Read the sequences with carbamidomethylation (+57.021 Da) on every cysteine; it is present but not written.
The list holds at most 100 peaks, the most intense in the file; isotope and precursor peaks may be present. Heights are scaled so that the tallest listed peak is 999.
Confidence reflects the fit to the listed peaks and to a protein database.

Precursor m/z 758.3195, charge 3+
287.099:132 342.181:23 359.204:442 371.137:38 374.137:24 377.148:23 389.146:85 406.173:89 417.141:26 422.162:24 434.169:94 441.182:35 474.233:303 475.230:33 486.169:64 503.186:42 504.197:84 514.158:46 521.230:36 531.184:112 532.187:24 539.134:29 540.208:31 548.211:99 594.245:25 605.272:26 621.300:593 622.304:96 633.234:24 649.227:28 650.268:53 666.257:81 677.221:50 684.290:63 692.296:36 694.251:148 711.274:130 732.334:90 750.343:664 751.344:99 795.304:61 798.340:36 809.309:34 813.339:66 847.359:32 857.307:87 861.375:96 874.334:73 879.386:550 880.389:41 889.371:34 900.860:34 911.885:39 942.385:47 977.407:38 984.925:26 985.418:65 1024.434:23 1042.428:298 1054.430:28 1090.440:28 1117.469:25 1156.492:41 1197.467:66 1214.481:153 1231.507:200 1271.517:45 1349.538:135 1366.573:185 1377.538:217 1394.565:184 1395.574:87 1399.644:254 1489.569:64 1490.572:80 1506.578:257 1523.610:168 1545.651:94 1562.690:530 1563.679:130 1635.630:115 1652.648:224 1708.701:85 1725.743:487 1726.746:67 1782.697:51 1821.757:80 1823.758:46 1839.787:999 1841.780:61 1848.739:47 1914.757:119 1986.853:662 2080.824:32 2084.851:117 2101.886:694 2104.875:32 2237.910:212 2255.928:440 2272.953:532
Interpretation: GNDFNYYKDNYEEFDPSR (99%)
Precursor error: +1.0 ppm
Explained intensity: 76%
Bonds covered: 14 of 17
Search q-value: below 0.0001
Protein: TonB-linked outer membrane protein, SusC/RagA family (SAMN05444388_10228, A0A1M5IBV6)
Taxon: Flavobacterium johnsoniae
Peak identities: b3 (287.099) | y3-NH3 (342.181) | y3 (359.204) | int. NDF (377.148) | a4 (406.173) | b4-NH3 (417.141) | b4 (434.169) | y4 (474.233) | b5-NH3 (531.184) | b5-NH3 13C (532.187) | int. DFNY (540.208) | b5 (548.211) | y5 (621.300) | y5 13C (622.304) | b6-NH3 (694.251) | b6 (711.274) | y6-H2O (732.334) | y6 (750.343) | y6 13C (751.344) | b7-NH3 (857.307) | y7-H2O (861.375) | b7 (874.334) | y7 (879.386) | y7 13C (880.389) | y14-NH3++ (911.885) | y15-H2O++ (984.925) | y8-H2O (1024.434) | b9 (1117.469) | y9 (1156.492) | b10-NH3 (1214.481) | b10 (1231.507) | y10 (1271.517) | a11 (1366.573) | b11-NH3 (1377.538) | b11 (1394.565) | b11 13C (1395.574) | b12-NH3 (1506.578) | b12 (1523.610) | y12-NH3 (1545.651) | y12 (1562.690) | b13-NH3 (1635.630) | b13 (1652.648) | y13-NH3 (1708.701) | y13 (1725.743) | y13 13C (1726.746) | b14-NH3 (1782.697) | y14 (1839.787) | b15 (1914.757) | y15 (1986.853) | b17-H2O (2080.824) | y16-NH3 (2084.851) | y16 (2101.886) | precursor (2272.953)

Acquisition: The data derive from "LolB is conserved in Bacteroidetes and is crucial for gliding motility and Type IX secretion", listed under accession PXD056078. Source species: Flavobacterium johnsoniae. Digestion enzyme: trypsin. For these measurements the instrument was timsTOF Pro.